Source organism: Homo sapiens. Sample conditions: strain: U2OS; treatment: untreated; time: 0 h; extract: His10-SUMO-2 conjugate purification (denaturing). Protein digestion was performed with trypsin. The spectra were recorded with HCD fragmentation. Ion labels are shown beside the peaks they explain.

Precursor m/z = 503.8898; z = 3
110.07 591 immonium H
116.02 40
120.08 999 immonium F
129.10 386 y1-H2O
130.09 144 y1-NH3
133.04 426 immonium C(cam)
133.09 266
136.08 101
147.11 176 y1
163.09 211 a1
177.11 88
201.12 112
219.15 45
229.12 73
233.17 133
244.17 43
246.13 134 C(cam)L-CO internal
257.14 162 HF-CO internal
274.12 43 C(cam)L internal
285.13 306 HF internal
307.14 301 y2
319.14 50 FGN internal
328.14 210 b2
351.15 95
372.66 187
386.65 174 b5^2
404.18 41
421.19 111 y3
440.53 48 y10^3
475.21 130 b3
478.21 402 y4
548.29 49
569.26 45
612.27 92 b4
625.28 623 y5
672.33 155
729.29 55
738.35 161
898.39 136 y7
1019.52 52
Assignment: (carb)-FHFHC(cam)LFGNC(cam)K
Match confidence: secure
PTMs: carbamylation on the N-terminus, carbamidomethylation on C5 and carbamidomethylation on C10 | Formula: C68H92N20O16S2 | Share of listed intensity explained: 77% | Bonds covered: 10 of 10 | Observed mass: 1508.648 Da | Residues the ladder does not order: none